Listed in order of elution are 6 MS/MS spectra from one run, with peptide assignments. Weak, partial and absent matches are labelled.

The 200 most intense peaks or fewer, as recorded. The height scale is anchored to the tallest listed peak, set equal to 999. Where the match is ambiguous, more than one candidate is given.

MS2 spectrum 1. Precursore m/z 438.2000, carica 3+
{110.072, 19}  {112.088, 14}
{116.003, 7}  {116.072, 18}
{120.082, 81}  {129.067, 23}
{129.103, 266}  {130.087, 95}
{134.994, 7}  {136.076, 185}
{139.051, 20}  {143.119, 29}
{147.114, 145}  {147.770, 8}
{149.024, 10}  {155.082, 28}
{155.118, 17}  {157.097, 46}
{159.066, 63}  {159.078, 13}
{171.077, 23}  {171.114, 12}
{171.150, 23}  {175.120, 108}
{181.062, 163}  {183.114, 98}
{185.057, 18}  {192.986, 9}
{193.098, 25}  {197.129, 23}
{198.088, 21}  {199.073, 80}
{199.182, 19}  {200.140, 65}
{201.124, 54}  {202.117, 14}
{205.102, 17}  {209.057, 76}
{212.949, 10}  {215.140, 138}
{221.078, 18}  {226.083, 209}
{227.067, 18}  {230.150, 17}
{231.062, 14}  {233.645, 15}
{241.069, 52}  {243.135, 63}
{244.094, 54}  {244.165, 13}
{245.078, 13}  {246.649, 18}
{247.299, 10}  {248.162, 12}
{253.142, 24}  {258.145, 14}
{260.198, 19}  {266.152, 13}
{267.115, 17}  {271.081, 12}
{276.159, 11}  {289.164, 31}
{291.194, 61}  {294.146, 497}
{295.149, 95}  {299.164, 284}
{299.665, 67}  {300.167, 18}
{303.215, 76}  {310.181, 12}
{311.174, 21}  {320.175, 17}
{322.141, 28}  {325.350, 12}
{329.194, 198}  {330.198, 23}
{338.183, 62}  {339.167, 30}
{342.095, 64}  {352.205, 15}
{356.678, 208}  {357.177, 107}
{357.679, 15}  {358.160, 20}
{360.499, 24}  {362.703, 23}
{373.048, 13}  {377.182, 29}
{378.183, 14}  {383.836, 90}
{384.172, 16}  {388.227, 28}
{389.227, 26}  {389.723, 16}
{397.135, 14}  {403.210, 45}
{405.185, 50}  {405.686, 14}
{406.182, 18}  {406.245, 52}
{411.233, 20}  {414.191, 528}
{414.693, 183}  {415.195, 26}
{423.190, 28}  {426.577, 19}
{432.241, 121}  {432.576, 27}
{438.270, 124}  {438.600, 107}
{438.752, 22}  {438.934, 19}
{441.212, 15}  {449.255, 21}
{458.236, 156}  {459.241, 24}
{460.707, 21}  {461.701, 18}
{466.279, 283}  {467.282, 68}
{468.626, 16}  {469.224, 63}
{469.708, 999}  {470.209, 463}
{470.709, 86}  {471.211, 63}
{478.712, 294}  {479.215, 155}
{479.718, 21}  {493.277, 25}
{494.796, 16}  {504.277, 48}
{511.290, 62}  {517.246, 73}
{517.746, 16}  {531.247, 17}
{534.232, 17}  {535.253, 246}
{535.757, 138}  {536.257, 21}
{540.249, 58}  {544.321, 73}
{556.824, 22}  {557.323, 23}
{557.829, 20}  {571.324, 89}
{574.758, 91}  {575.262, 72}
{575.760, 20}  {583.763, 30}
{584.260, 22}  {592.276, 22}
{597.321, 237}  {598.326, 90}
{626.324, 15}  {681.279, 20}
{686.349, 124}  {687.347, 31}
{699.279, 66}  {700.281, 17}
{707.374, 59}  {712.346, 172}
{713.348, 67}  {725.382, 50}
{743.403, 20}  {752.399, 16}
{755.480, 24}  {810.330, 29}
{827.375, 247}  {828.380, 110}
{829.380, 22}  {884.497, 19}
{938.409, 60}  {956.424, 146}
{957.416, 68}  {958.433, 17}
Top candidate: ENLEDDMYRK (prob. 99%)
Marked peaks:
  112.088 immonium R-NH3
  129.103 y1-H2O+
  130.087 y1-NH3+
  136.076 immonium Y
  147.114 y1+
  215.140 internal LE-CO
  226.083 b2-H2O+
  227.067 b2-NH3+
  231.062 internal DD
  233.645 y3++
  243.135 internal LE
  244.094 b2+
  245.078 internal ED
  299.164 y4++
  299.665 y4++ isotope
  300.167 y4++ 2nd isotope
  303.215 y2+
  320.175 internal YR
  339.167 b3-H2O+
  356.678 y5++
  357.177 internal NLE
  358.160 internal LED
  405.185 y6-H2O++
  405.686 y6-H2O++ isotope
  414.191 y6++
  414.693 y6++ isotope
  415.195 y6++ 2nd isotope
  449.255 y3-NH3+
  466.279 y3+
  467.282 y3+ isotope
  469.708 y7-H2O++
  470.209 y7-H2O++ isotope
  470.709 y7-H2O++ 2nd isotope
  471.211 y7-H2O++ 3rd isotope
  478.712 y7++
  479.215 y7++ isotope
  479.718 y7++ 2nd isotope
  535.253 y8++
  535.757 y8++ isotope
  536.257 y8++ 2nd isotope
  583.763 y9-NH3++
  584.260 y9-NH3++ isotope
  592.276 y9++
  597.321 y4+
  598.326 y4+ isotope
  712.346 y5+
  713.348 y5+ isotope
  827.375 y6+
  828.380 y6+ isotope
  829.380 y6+ 2nd isotope
  938.409 y7-H2O+
  956.424 y7+

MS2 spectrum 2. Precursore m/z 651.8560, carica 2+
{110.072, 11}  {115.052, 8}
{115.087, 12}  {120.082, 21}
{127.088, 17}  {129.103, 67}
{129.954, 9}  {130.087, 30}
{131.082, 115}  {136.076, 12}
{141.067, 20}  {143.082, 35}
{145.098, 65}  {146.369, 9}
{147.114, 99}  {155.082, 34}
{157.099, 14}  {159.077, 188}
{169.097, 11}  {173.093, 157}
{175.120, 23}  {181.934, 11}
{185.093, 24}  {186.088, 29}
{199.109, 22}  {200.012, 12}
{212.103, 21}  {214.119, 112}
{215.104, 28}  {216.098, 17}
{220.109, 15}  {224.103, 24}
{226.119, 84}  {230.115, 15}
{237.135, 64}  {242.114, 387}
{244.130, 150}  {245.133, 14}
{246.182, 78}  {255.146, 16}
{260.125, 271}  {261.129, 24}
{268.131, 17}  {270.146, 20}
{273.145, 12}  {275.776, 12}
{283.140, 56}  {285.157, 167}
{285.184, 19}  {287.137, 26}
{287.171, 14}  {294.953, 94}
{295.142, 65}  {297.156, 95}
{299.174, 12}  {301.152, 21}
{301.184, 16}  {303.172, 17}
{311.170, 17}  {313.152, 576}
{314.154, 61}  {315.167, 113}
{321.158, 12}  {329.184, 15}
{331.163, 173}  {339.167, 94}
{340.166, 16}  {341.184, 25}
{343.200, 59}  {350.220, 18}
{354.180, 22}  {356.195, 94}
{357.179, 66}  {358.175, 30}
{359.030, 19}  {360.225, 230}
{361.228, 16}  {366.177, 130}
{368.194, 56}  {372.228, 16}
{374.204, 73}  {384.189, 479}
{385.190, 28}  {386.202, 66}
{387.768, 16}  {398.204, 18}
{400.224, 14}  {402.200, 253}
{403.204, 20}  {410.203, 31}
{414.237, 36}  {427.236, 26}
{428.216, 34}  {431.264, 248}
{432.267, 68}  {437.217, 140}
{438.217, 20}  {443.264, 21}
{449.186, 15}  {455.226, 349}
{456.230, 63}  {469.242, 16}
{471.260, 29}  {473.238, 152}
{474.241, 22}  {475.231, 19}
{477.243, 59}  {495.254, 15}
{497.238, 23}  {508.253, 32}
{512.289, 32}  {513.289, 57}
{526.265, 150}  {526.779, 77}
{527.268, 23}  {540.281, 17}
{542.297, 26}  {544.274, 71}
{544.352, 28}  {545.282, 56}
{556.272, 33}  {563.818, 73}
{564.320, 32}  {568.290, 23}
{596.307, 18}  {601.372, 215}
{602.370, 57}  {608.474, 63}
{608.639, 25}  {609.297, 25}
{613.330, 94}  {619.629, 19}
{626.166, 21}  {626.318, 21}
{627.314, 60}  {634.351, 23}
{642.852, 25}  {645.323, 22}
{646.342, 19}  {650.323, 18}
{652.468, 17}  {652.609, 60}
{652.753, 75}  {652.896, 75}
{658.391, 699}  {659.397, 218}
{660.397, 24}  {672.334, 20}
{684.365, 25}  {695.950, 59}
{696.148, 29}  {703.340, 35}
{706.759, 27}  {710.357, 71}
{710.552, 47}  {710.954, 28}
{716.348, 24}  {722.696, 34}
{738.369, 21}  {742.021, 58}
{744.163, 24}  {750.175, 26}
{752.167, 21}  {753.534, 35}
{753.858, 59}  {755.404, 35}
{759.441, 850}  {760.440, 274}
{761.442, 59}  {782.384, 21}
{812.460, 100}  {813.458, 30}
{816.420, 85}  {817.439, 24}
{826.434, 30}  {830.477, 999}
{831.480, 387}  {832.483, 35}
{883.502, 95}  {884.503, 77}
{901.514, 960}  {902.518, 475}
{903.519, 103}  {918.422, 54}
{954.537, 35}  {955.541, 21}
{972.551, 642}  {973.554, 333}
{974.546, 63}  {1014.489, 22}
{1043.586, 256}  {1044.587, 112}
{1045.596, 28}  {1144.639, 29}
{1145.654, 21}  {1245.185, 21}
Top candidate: AAAAAAAAGAFAGRR (prob. 60%)
Marked peaks:
  115.087 a2+
  120.082 immonium F
  143.082 b2+
  175.120 y1+
  214.119 b3+
  285.157 b4+
  356.195 b5+
  427.236 b6+
  642.852 precursor-H2O++

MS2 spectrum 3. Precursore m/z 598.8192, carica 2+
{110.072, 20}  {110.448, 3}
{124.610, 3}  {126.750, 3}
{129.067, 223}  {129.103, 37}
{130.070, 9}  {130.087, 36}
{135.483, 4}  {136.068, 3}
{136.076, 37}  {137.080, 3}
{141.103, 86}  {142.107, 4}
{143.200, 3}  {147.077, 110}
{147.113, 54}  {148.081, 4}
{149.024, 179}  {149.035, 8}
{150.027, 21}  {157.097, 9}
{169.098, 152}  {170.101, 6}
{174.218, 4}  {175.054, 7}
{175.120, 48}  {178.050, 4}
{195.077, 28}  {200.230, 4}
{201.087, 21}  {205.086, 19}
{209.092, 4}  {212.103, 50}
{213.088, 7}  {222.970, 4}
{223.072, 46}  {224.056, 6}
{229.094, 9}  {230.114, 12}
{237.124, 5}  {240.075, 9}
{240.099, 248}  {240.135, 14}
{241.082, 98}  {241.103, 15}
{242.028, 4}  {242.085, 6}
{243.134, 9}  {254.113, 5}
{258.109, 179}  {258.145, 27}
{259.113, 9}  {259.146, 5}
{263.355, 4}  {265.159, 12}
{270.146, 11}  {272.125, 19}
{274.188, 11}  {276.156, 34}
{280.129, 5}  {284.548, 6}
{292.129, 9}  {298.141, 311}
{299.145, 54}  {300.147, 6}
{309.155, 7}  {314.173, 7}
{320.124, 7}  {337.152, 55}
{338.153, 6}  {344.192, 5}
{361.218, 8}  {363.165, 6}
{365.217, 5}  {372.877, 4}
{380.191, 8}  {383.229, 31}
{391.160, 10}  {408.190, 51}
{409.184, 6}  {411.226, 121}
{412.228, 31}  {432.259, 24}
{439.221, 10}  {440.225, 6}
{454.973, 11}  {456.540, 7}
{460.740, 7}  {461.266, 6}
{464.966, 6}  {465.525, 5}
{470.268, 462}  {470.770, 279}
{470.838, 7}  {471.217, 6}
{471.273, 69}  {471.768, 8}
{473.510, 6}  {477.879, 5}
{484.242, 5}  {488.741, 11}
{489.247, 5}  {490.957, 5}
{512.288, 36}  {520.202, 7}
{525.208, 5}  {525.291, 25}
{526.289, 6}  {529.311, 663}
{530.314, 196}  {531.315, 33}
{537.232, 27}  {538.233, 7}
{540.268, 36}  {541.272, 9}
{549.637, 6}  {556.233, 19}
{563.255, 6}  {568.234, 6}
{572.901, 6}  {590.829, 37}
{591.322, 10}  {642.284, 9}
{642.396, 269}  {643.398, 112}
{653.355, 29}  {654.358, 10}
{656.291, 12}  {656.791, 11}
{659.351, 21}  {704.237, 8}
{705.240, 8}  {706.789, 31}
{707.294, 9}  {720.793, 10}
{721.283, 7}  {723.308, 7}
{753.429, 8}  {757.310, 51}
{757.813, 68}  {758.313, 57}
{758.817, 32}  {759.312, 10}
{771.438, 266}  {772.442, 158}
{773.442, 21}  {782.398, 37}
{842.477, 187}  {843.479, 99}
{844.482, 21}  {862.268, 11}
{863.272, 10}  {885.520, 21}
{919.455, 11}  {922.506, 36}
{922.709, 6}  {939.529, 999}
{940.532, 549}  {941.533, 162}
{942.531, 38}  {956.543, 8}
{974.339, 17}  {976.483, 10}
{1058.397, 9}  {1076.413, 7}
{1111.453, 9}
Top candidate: EQPAELPASVR (prob. 99%)
Marked peaks:
  141.103 internal PA-CO
  142.107 internal PA-CO isotope
  169.098 internal PA
  170.101 internal PA isotope
  175.120 y1+
  201.087 internal AE
  230.114 a2+
  240.099 b2-H2O+
  240.135 internal ASV-H2O
  241.082 b2-NH3+
  241.103 b2-H2O+ isotope
  242.085 b2-NH3+ isotope
  243.134 internal EL
  258.109 b2+
  258.145 internal ASV
  259.113 b2+ isotope
  259.146 internal ASV isotope
  265.159 y5++
  274.188 y2+
  280.129 internal PAE-H2O
  298.141 internal PAE
  299.145 internal PAE isotope
  300.147 internal PAE 2nd isotope
  314.173 internal AEL
  337.152 b3-H2O+
  338.153 b3-H2O+ isotope
  344.192 y3-NH3+
  361.218 y3+
  408.190 b4-H2O+
  411.226 internal PAEL
  412.228 internal PAEL isotope
  432.259 y4+
  461.266 y9-H2O++
  470.268 y9++
  470.770 y9++ isotope
  471.273 y9++ 2nd isotope
  512.288 y5-NH3+
  525.291 y10-H2O++
  529.311 y5+
  530.314 y5+ isotope
  531.315 y5+ 2nd isotope
  537.232 b5-H2O+
  538.233 b5-H2O+ isotope
  642.396 y6+
  643.398 y6+ isotope
  753.429 y7-H2O+
  771.438 y7+
  772.442 y7+ isotope
  773.442 y7+ 2nd isotope
  842.477 y8+
  843.479 y8+ isotope
  844.482 y8+ 2nd isotope
  922.506 y9-NH3+
  939.529 y9+
  940.532 y9+ isotope
  941.533 y9+ 2nd isotope
  942.531 y9+ 3rd isotope

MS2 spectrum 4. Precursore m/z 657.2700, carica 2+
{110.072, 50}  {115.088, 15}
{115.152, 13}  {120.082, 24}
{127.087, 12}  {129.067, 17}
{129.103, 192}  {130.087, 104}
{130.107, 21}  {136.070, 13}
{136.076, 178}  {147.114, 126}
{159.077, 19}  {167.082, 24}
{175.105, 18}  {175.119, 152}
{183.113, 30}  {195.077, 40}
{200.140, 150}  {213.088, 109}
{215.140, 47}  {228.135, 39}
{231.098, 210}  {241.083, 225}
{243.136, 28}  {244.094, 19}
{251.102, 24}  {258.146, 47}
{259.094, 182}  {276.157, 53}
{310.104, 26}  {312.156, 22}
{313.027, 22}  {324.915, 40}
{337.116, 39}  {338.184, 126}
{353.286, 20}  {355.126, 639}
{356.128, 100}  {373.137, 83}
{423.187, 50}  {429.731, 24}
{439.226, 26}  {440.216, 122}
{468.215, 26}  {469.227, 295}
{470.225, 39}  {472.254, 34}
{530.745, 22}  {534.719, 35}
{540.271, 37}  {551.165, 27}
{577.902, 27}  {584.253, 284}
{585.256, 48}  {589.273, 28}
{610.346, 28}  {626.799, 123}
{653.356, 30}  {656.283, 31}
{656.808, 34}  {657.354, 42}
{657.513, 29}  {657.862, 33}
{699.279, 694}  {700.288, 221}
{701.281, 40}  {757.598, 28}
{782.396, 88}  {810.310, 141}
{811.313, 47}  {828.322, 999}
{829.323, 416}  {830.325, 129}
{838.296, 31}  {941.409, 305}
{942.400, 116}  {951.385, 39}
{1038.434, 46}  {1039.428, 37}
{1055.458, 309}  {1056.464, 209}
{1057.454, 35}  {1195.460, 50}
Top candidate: EENLEDDMYR (prob. 99%)
Marked peaks:
  136.076 immonium Y
  175.119 y1+
  200.140 internal NL-CO
  215.140 internal LE-CO
  228.135 internal NL
  231.098 a2+
  241.083 b2-H2O+
  243.136 internal LE
  244.094 internal EN
  259.094 b2+
  338.184 y2+
  355.126 b3-H2O+
  356.128 b3-H2O+ isotope
  373.137 b3+
  468.215 b4-H2O+
  469.227 y3+
  584.253 y4+
  585.256 y4+ isotope
  699.279 y5+
  700.288 y5+ isotope
  810.310 y6-H2O+
  811.313 y6-H2O+ isotope
  828.322 y6+
  829.323 y6+ isotope
  830.325 y6+ 2nd isotope
  941.409 y7+
  1038.434 y8-NH3+
  1055.458 y8+
  1056.464 y8+ isotope

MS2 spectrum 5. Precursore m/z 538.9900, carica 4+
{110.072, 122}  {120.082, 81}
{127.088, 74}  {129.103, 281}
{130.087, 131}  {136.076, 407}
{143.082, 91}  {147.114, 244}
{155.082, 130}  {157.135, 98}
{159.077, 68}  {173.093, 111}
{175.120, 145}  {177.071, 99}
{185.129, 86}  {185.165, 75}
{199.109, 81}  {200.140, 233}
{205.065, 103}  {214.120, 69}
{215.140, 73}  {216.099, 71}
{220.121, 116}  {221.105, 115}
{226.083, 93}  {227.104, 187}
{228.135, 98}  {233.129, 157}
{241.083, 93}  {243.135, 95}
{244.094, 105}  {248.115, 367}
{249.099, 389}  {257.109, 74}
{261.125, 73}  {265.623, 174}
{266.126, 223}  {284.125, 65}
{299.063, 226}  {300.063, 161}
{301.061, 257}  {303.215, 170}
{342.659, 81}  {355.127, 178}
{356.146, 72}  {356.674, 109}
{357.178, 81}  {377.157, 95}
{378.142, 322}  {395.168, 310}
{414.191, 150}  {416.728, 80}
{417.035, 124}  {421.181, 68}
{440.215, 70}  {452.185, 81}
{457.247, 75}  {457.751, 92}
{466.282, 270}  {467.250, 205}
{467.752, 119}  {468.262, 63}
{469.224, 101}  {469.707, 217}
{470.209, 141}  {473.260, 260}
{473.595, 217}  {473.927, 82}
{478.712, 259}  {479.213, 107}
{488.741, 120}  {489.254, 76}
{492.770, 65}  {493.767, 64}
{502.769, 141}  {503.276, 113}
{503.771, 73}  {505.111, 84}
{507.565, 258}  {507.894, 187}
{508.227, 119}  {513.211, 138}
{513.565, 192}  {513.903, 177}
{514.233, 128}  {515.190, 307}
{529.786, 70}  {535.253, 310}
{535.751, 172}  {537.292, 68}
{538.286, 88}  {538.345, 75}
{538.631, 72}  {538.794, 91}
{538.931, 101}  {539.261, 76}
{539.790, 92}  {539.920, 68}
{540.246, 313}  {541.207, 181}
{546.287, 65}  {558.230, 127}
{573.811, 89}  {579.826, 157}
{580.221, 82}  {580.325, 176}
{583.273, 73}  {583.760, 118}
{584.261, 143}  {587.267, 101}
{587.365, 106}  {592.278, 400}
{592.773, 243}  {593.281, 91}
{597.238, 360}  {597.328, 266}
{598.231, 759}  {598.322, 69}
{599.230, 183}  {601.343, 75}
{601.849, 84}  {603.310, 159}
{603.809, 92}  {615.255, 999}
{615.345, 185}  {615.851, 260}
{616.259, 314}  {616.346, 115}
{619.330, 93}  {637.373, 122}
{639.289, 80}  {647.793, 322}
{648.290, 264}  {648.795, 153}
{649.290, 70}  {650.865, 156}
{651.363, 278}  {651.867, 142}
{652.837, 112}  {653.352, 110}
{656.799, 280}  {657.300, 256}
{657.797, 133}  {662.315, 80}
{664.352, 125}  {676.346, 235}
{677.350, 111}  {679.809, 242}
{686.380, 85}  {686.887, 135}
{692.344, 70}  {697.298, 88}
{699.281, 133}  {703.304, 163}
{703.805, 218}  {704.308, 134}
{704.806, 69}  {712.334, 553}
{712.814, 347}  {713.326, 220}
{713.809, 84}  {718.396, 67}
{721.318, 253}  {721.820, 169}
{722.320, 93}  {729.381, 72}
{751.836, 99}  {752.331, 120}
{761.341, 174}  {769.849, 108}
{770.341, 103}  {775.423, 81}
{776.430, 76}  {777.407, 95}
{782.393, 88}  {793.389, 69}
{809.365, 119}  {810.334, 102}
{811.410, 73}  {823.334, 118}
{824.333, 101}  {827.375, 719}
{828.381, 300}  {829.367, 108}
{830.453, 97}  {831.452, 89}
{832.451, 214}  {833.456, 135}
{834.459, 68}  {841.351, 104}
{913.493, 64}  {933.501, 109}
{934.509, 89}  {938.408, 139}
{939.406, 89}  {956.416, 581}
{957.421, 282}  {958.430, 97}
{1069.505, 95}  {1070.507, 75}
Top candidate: QHEYGPEENLEDDMYRK (prob. 99%)
Marked peaks:
  110.072 immonium H
  127.088 internal GP-CO
  129.103 y1-H2O+
  130.087 y1-NH3+
  136.076 immonium Y
  147.114 y1+
  155.082 internal GP
  199.109 internal PE-CO
  200.140 internal NL-CO
  215.140 internal LE-CO
  216.099 internal EN-CO
  226.083 internal EN-H2O
  227.104 internal PE
  228.135 internal NL
  243.135 internal LE
  244.094 internal EN
  248.115 b2-H2O+
  249.099 b2-NH3+
  266.126 b2+
  284.125 internal GPE
  303.215 y2+
  356.146 internal PEE
  356.674 y5++
  357.178 internal ENL
  377.157 b3-H2O+
  378.142 b3-NH3+
  395.168 b3+
  414.191 y6++
  421.181 b7++
  466.282 y3+
  469.707 y7-H2O++
  470.209 y7-H2O++ isotope
  478.712 y7++
  479.213 y7++ isotope
  513.565 y12+++
  513.903 y12+++ isotope
  514.233 y12+++ 2nd isotope
  535.253 y8++
  535.751 y8++ isotope
  541.207 b4-NH3+
  558.230 b4+
  583.273 y9-H2O++
  583.760 y9-NH3++
  584.261 y9-NH3++ isotope
  592.278 y9++
  597.238 b5-H2O+
  597.328 y4+
  598.231 b5-NH3+
  599.230 b5-NH3+ isotope
  615.255 b5+
  616.259 b5+ isotope
  647.793 y10-H2O++
  648.290 y10-H2O++ isotope
  648.795 y10-H2O++ 2nd isotope
  656.799 y10++
  657.300 y10++ isotope
  657.797 y10++ 2nd isotope
  712.814 y11-NH3++
  721.318 y11++
  721.820 y11++ isotope
  722.320 y11++ 2nd isotope
  761.341 y12-NH3++
  769.849 y12++
  809.365 y6-H2O+
  823.334 b7-H2O+
  824.333 b7-H2O+ isotope
  827.375 y6+
  828.381 y6+ isotope
  841.351 b7+
  938.408 y7-H2O+
  939.406 y7-H2O+ isotope
  956.416 y7+
  957.421 y7+ isotope
  958.430 y7+ 2nd isotope
  1069.505 y8+
  1070.507 y8+ isotope

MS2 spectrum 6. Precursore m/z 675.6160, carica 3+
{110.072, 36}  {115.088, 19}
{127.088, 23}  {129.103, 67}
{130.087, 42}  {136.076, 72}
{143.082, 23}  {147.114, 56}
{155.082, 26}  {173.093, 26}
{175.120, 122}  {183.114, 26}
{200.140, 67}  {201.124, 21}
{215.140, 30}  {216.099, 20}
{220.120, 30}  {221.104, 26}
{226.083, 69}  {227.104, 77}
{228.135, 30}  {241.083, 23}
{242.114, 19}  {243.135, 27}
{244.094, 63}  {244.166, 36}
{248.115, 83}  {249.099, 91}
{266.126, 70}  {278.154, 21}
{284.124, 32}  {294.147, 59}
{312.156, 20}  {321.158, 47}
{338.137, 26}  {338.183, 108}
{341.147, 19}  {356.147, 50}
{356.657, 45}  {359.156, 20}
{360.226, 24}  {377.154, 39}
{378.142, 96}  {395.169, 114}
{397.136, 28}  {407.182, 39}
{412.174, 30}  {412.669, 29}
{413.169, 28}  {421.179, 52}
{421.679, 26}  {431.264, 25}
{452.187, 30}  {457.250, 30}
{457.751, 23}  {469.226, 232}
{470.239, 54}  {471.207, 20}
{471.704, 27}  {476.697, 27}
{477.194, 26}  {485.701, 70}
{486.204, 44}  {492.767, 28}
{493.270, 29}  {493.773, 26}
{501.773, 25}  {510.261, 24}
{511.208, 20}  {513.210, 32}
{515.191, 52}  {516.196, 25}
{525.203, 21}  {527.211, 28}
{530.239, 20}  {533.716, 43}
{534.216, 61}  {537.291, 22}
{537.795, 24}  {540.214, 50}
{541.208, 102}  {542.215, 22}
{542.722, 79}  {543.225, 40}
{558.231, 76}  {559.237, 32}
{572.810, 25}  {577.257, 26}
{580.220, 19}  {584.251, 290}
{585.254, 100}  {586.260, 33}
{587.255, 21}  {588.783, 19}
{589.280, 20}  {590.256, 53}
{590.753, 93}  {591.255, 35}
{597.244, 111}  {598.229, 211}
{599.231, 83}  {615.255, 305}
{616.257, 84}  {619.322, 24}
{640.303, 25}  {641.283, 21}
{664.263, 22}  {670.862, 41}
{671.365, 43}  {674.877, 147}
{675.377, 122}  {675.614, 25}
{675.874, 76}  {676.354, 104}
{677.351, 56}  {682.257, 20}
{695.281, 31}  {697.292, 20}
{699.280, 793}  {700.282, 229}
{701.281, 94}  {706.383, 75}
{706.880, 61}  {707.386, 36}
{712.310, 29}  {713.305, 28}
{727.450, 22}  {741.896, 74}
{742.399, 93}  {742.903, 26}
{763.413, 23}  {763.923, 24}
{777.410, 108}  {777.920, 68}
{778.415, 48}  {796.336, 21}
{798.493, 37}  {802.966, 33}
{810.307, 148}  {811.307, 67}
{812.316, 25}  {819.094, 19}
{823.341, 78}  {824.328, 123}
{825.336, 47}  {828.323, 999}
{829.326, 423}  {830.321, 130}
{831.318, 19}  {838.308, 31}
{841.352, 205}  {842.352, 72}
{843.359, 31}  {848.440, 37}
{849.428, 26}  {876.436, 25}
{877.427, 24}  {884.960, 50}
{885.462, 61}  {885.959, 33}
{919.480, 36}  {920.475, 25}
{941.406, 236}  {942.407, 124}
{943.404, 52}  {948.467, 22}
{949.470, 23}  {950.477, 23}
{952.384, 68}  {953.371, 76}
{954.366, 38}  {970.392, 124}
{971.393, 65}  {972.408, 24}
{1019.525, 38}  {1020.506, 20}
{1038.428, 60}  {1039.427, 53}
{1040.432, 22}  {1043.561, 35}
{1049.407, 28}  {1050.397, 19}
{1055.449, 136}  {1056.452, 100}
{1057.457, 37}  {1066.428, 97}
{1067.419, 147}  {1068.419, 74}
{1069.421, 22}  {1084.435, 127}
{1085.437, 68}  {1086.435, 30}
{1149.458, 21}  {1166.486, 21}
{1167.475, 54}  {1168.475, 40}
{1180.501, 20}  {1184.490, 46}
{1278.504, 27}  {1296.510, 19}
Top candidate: QHEYGPEENLEDDMYR (prob. 99%)
Marked peaks:
  110.072 immonium H
  127.088 internal GP-CO
  136.076 immonium Y
  155.082 internal GP
  175.120 y1+
  200.140 internal NL-CO
  215.140 internal LE-CO
  216.099 internal EN-CO
  226.083 internal EN-H2O
  227.104 internal PE
  228.135 internal NL
  243.135 internal LE
  244.094 internal EN
  248.115 b2-H2O+
  249.099 b2-NH3+
  266.126 b2+
  284.124 internal GPE
  321.158 y2-NH3+
  338.137 internal PEE-H2O
  338.183 y2+
  356.147 internal PEE
  356.657 b6++
  377.154 b3-H2O+
  378.142 b3-NH3+
  395.169 b3+
  412.174 b7-H2O++
  412.669 b7-NH3++
  413.169 internal GPEE
  421.179 b7++
  421.679 b7++ isotope
  469.226 y3+
  471.207 y7++
  476.697 b8-H2O++
  477.194 b8-H2O++ isotope
  485.701 b8++
  486.204 b8++ isotope
  530.239 a4+
  533.716 b9-H2O++
  541.208 b4-NH3+
  542.215 b4-NH3+ isotope
  542.722 b9++
  543.225 b9++ isotope
  558.231 b4+
  559.237 b4+ isotope
  584.251 y4+
  585.254 y4+ isotope
  586.260 y4+ 2nd isotope
  587.255 a5+
  590.256 b10-H2O++
  590.753 b10-NH3++
  591.255 b10-NH3++ isotope
  597.244 b5-H2O+
  598.229 b5-NH3+
  599.231 b5-NH3+ isotope
  615.255 b5+
  616.257 b5+ isotope
  675.614 precursor+++
  682.257 y5-NH3+
  695.281 b6-NH3+
  699.280 y5+
  700.282 y5+ isotope
  701.281 y5+ 2nd isotope
  712.310 b6+
  810.307 y6-H2O+
  811.307 y6-H2O+ isotope
  812.316 y6-H2O+ 2nd isotope
  823.341 b7-H2O+
  824.328 b7-NH3+
  825.336 b7-NH3+ isotope
  828.323 y6+
  829.326 y6+ isotope
  841.352 b7+
  842.352 b7+ isotope
  843.359 b7+ 2nd isotope
  941.406 y7+
  942.407 y7+ isotope
  943.404 y7+ 2nd isotope
  952.384 b8-H2O+
  953.371 b8-NH3+
  954.366 b8-NH3+ isotope
  970.392 b8+
  971.393 b8+ isotope
  1038.428 y8-NH3+
  1039.427 y8-NH3+ isotope
  1040.432 y8-NH3+ 2nd isotope
  1055.449 y8+
  1056.452 y8+ isotope
  1057.457 y8+ 2nd isotope
  1066.428 b9-H2O+
  1067.419 b9-NH3+
  1068.419 b9-NH3+ isotope
  1069.421 b9-NH3+ 2nd isotope
  1084.435 b9+
  1085.437 b9+ isotope
  1086.435 b9+ 2nd isotope
  1166.486 y9-H2O+
  1167.475 y9-NH3+
  1168.475 y9-NH3+ isotope
  1180.501 b10-NH3+
  1184.490 y9+
  1296.510 y10-NH3+

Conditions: This sample is of Homo sapiens origin. Fragment ions were generated by HCD.